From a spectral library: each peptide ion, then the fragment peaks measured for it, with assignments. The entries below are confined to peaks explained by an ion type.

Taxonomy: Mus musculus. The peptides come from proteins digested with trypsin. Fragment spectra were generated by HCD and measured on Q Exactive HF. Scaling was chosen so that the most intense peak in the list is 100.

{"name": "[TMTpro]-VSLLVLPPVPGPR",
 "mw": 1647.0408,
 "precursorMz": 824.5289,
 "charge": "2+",
 "peakList": [[155.082, 13, "internal PG"], [175.119, 28, "y1"], [195.113, 13, "internal PP"], [255.145, 24, "y2-NH3"], [272.172, 12, "y2"], [294.181, 20, "internal PPV"], [305.215, 71, "cleaved tag"], [376.288, 52, "a1"], [404.283, 70, "b1"], [409.220, 52, "y4-NH3"], [413.276, 14, "internal SLLV"], [426.246, 58, "y4"], [491.315, 50, "b2"], [576.405, 10, "a3"], [586.388, 19, "b3-H2O"], [604.400, 44, "b3"], [622.367, 19, "y6"], [702.394, 33, "y7-NH3"], [717.484, 67, "b4"], [719.420, 100, "y7"], [816.552, 54, "b5"], [832.505, 32, "y8"], [929.635, 14, "b6"], [931.575, 26, "y9"], [1044.658, 25, "y10"], [1157.738, 15, "y11"], [1244.775, 48, "y12"]]}
Chance of being right: 0.99

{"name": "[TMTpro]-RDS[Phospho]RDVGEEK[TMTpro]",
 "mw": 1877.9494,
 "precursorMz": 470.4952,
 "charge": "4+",
 "peakList": [[226.164, 9, "y1(2+)"], [231.162, 15, "b1(2+)"], [281.680, 11, "y2-H2O(2+)"], [282.174, 36, "y2-NH3(2+)"], [288.675, 39, "b2(2+)"], [305.214, 39, "cleaved tag"], [338.828, 26, "b5(3+)"], [401.237, 9, "b4-H3PO4(2+)"], [446.000, 15, "precursor-H3PO4(4+)"], [446.251, 17, "precursor-H3PO4(4+)+i"], [451.320, 100, "y1"], [458.750, 17, "b5-H3PO4(2+)"], [536.794, 25, "b7-H3PO4(2+)"], [559.316, 9, "b2-NH3"], [562.353, 27, "y2-H2O"], [576.343, 20, "b2"], [580.362, 30, "y2"], [601.315, 27, "b8-H3PO4(2+)"], [665.838, 16, "b9-H3PO4(2+)"]]}
Chance of being right: 0.99

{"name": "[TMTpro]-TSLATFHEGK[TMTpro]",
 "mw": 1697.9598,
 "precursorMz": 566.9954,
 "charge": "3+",
 "peakList": [[120.081, 64, "F immonium"], [239.114, 12, "internal HE-CO"], [249.098, 14, "internal HE-H2O"], [257.140, 7, "internal FH-CO"], [267.109, 19, "internal HE"], [285.135, 12, "internal FH"], [305.214, 21, "cleaved tag"], [386.183, 4, "internal TFH"], [387.725, 21, "y4(2+)"], [406.262, 22, "b1"], [414.177, 4, "internal FHE"], [451.320, 25, "y1"], [475.284, 11, "b2-H2O"], [493.294, 34, "b2"], [508.342, 100, "y2"], [531.799, 5, "b7(2+)"], [578.384, 14, "a3"], [588.368, 12, "b3-H2O"], [606.379, 58, "b3"], [619.374, 17, "y3-H2O"], [637.385, 63, "y3"], [649.422, 6, "a4"], [677.416, 66, "b4"], [750.469, 8, "a5"], [760.453, 55, "b5-H2O"], [774.443, 19, "y4"], [778.464, 49, "b5"], [897.538, 9, "a6"], [907.521, 18, "b6-H2O"], [921.512, 5, "y5"], [925.532, 17, "b6"], [1022.562, 4, "y6"]]}
Chance of being right: 0.99

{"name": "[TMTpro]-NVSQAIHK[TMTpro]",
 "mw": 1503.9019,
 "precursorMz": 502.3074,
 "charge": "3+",
 "peakList": [[198.087, 11, "internal SQ-H2O"], [216.098, 6, "internal SQ"], [251.150, 10, "internal IH"], [287.135, 4, "internal SQA"], [294.693, 64, "y2(2+)"], [305.214, 41, "cleaved tag"], [419.257, 66, "b1"], [451.320, 100, "y1"], [490.331, 17, "a2"], [518.326, 67, "b2"], [570.368, 7, "y2-H2O"], [587.348, 36, "b3-H2O"], [588.379, 74, "y2"], [605.358, 42, "b3"], [701.463, 8, "y3"], [705.422, 6, "a4"], [715.406, 12, "b4-H2O"], [733.416, 54, "b4"], [772.500, 7, "y4"], [776.458, 10, "a5"], [787.428, 4, "b5-NH3"], [804.454, 66, "b5"], [889.543, 4, "a6"], [917.537, 11, "b6"]]}
Chance of being right: 0.99